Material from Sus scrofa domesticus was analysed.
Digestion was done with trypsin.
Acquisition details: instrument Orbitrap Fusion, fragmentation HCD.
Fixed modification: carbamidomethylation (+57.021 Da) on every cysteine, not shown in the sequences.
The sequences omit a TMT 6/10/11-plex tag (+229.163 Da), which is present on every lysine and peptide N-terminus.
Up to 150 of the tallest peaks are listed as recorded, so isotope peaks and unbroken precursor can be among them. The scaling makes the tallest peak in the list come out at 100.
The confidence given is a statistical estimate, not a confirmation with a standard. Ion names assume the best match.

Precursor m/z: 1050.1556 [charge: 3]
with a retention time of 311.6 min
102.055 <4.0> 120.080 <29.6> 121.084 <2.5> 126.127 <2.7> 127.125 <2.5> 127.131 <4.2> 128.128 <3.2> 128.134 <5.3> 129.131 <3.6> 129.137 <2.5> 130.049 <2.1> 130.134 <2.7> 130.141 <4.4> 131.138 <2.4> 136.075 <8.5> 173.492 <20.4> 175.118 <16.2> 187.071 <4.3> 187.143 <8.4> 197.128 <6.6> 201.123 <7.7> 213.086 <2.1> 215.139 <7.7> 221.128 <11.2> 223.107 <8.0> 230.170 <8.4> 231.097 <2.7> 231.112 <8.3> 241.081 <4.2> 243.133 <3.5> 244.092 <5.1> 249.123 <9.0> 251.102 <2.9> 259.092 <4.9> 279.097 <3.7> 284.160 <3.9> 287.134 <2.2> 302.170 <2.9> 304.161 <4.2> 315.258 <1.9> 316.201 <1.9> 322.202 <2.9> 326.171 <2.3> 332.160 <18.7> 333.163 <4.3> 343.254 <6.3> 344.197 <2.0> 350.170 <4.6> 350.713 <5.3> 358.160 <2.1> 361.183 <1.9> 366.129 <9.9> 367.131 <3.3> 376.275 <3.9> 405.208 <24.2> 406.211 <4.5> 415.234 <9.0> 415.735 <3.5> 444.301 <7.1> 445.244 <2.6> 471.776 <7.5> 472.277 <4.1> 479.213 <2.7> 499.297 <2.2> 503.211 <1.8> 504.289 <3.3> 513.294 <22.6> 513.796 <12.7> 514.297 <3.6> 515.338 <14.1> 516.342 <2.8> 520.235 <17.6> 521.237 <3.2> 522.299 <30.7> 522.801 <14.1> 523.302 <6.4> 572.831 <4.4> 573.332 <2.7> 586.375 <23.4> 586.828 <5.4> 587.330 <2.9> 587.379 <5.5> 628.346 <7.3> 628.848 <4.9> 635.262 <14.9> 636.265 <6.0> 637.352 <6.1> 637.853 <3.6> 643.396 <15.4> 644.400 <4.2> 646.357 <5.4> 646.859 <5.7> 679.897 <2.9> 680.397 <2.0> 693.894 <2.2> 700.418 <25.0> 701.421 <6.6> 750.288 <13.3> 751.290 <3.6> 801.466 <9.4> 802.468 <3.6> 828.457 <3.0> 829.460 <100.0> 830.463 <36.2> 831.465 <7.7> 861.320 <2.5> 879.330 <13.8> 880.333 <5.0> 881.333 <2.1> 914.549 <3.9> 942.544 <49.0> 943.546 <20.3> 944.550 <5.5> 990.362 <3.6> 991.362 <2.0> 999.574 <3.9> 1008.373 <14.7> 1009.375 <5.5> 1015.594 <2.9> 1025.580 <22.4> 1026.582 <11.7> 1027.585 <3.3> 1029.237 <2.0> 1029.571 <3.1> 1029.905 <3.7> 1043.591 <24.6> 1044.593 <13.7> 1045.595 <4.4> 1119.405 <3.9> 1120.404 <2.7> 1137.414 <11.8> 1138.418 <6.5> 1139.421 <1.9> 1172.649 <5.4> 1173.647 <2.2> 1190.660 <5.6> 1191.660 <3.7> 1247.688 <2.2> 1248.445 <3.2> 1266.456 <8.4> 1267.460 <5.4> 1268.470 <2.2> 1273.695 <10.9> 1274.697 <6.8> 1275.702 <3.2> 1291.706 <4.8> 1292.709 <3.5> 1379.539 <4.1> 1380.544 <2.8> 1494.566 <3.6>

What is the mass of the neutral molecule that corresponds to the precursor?
The calculation (m/z − 1.00728) × 3 returns 3147.445 Da.

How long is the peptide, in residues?
Its length is 26 residues.

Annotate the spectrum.
175.12	y1 +R
304.16	y2 +E
405.21	y3 +T
520.24	y4 +D
635.26	y5 +D
750.29	y6 +D
879.33	y7 +E
1008.37	y8 +E
1137.41	y9 +E
1266.46	y10 +E
1379.54	y11 +L
1494.57	y12 +D
343.25	b1 +L
444.30	b2 +T
515.34	b3 +A
586.38	b4 +A
643.40	b5 +G
700.42	b6 +G
829.46	b7 +E
942.54	b8 +L
1043.59	b9 +T
1190.66	b10 +F
1291.71	b11 +T
287.13	y2-NH3
503.21	y4-NH3
861.32	y7-H2O
990.36	y8-H2O
1119.41	y9-H2O
1248.45	y10-H2O
1025.58	b9-H2O
1172.65	b10-H2O
1273.70	b11-H2O
315.26	a1
801.47	a7
914.55	a8
1015.59	a9
187.07	GE internal
187.14	LT-CO internal
197.13	LT-H2O internal
201.12	IS internal
213.09	TE-H2O internal
215.14	LT internal
221.13	TF-CO internal
223.11	SY-CO internal
231.10	TE internal
231.11	TF-H2O internal
241.08	EE-H2O internal
243.13	EL internal
244.09	GGE internal
249.12	TF internal
251.10	SY internal
259.09	EE internal
279.10	YD internal
284.16	TIS-H2O internal
302.17	TIS internal
332.16	TFT-H2O internal
350.17	TFT internal
358.16	DLE internal
366.13	SYD internal
479.21	ISYD internal
102.06	imm E
120.08	imm F
136.08	imm Y
230.17	whole tag
126.13	reporter
127.13	reporter
127.13	reporter
128.13	reporter
128.13	reporter
129.13	reporter
129.14	reporter
130.13	reporter
130.14	reporter
131.14	reporter
121.08	imm F 13C
333.16	TFT-H2O internal 13C
367.13	SYD internal 13C
406.21	y3 13C
516.34	b3 13C
521.24	y4 13C
587.38	b4 13C
636.27	y5 13C
644.40	b5 13C
701.42	b6 13C
751.29	y6 13C
802.47	a7 13C
830.46	b7 13C
831.47	b7 13C2
880.33	y7 13C
881.33	y7 13C2
943.55	b8 13C
944.55	b8 13C2
991.36	y8-H2O 13C
1009.38	y8 13C
1026.58	b9-H2O 13C
1027.59	b9-H2O 13C2
1044.59	b9 13C
1045.60	b9 13C2
1120.40	y9-H2O 13C
1138.42	y9 13C
1139.42	y9 13C2
1173.65	b10-H2O 13C
1191.66	b10 13C
1267.46	y10 13C
1268.47	y10 13C2
1274.70	b11-H2O 13C
1275.70	b11-H2O 13C2
1292.71	b11 13C
1380.54	y11 13C

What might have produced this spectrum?
LTAAGGELTFTISYDLEEEEDDDTER (prob. 99%)

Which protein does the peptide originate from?
Laminin subunit alpha-2 (A0A8D1EP26), residues 599 to 624; number of other genes with the same peptide: 8.